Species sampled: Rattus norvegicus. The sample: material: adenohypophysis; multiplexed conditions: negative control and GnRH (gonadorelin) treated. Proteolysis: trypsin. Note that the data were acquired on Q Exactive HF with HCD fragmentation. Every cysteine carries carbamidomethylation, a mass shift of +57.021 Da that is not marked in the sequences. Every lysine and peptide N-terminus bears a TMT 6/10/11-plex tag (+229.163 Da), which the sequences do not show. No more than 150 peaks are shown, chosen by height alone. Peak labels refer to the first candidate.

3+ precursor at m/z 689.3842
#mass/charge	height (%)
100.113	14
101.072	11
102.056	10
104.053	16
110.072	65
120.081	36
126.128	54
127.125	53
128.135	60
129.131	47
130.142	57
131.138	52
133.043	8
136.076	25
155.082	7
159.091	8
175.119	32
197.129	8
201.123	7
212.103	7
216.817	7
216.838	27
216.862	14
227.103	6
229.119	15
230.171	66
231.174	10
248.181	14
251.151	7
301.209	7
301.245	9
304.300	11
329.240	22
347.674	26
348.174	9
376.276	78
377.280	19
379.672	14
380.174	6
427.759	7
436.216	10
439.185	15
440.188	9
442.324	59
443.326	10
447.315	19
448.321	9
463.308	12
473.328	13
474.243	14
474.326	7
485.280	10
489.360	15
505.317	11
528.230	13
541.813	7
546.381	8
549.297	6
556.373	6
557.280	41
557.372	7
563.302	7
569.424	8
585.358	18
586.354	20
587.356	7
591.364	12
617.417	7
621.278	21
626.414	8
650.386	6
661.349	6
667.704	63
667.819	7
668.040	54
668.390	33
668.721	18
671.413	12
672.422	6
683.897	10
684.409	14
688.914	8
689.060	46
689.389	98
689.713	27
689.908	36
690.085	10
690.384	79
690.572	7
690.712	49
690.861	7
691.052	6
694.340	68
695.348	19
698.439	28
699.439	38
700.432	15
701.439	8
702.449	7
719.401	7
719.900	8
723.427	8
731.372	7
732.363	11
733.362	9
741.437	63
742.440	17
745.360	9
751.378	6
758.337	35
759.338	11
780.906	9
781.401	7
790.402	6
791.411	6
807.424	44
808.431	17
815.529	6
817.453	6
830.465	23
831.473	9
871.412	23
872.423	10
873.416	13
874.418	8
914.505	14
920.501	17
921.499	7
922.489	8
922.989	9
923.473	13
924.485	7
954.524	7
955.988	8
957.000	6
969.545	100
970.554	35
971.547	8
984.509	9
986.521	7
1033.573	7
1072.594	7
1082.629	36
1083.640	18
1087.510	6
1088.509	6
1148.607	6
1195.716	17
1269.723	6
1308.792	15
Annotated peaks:
- y1+ +R, 175.12
- y4+ +NNA, 474.24
- y5+ +M[Oxidation], 621.28
- y6+ +H, 758.34
- y6++, 379.67
- y7+ +L, 871.41
- y7++, 436.22
- y8+ +L, 984.51
- y9++ +L, 549.30
- b1+ +V, 329.24
- b2+ +L, 442.32
- b4+ +PS, 626.41
- b5+ +D, 741.44
- b7+ +LD, 969.55
- b8+ +L, 1082.63
- b9+ +L, 1195.72
- b10+ +L, 1308.79
- b11++ +H, 723.43
- y5-CH4SO+, 557.28
- y6-CH4SO+, 694.34
- y6-CH4SO++, 347.67
- y7-CH4SO+, 807.42
- a1+, 301.25
- prec++, 1033.57
- internal PSDLD, 528.23
- immonium M, 104.05
- immonium H, 110.07
- intact tag, 230.17
- tag reporter, 126.13
- tag reporter, 127.13
- tag reporter, 128.14
- tag reporter, 129.13
- tag reporter, 130.14
- tag reporter, 131.14
- intact tag M+1, 231.17
- y6-CH4SO++ M+1, 348.17
- y6++ M+1, 380.17
- b2+ M+1, 443.33
- y6-CH4SO+ M+1, 695.35
- b5+ M+1, 742.44
- y6+ M+1, 759.34
- y7-CH4SO+ M+1, 808.43
- y7+ M+1, 872.42
- b7+ M+1, 970.55
- b8+ M+1, 1083.64
ID: VLPSDLDLLLHM[Oxidation]NNAR
Confidence: 99%
Not ruled out: n/a
PTMs: oxidation on M12
Calculated monoisotopic mass: 2065.1193 Da
Precursor mass error: +5.5 ppm
Backbone bonds with an ion: 11 of 15
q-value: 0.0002
Organism: Rattus norvegicus
Order taken from the database: P3-S4, L6-D7, N13-A15